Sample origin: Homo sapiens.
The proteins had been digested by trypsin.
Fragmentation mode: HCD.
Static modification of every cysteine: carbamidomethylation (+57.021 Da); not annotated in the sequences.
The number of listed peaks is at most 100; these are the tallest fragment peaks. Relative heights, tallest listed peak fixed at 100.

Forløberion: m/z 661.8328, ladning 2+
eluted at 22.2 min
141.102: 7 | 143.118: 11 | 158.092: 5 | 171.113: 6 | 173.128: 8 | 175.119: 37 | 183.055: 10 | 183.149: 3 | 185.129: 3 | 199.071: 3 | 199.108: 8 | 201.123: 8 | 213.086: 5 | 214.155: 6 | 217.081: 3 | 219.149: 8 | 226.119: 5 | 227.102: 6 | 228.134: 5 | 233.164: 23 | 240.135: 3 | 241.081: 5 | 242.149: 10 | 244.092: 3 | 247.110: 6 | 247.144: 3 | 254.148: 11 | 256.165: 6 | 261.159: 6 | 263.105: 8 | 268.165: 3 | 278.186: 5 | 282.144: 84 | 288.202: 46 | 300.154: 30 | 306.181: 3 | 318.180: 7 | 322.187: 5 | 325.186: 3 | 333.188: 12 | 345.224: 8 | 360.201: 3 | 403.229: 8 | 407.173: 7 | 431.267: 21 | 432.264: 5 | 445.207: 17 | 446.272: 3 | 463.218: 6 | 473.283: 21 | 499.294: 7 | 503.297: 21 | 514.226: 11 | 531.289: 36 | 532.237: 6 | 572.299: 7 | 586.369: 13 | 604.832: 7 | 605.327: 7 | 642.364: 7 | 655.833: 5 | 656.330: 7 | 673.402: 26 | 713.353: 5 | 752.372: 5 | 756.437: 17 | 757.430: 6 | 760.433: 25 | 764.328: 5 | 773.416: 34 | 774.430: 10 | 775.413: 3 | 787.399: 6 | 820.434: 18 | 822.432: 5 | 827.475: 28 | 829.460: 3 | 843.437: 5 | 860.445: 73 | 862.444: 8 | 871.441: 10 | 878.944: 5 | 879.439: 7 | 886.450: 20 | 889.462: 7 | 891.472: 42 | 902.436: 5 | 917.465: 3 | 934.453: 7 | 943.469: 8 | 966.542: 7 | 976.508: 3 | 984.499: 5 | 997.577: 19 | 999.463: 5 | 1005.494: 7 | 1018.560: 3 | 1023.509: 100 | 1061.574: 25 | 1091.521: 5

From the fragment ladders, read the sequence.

For the precursor at m/z 661.8328 in charge state 2+, the neutral mass is 1321.651 Da.

Reading from the C-terminal end, the y series starts at water plus a proton (19.018):
y1 175.119: +156.101 = R
y2 288.202: +113.083 = L/I
y3 403.229: +115.027 = D
y4 531.289: +128.060 = Q
y6 773.416: +242.127 = a gap that may be E + L/I, or K + N (this step gives no order)
y7 860.445: +87.029 = S
y8 1023.509: +163.064 = Y
What remains between the final y ion and the whole peptide (MH+)? 299.15 = a gap that may be L/I + W (this step gives no order)

b series | from N-terminus | start H+ (1.007):
b2 300.154: +299.147 = a gap that may be L/I + W (this step gives no order)
b3 463.218: +163.064 = Y

Reading, N- to C-terminus: (299.147 Da)YS(242.127 Da)QDLR (unresolved stretches are given as masses). Leu and Ile weigh the same, so both are written L.

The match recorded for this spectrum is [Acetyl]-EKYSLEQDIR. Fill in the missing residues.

299.147: [Acetyl]-EK, 299.148 by calculation
242.127: LE, 242.127 by calculation
Calculated mass 1321.651 Da; observed 1321.651 Da.

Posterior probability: 98%
Labelled peaks:
1023.509,y8
282.144,b2-H2O
860.445,y7
288.202,y2
175.119,y1
531.289,y4
773.416,y6
300.154,b2
445.207,b3-H2O
201.123,internal-SL
403.229,y3
173.128,internal-SL-CO
1005.494,y8-H2O
463.218,b3
532.237,b4-H2O
158.092,y1-NH3
244.092,internal-QD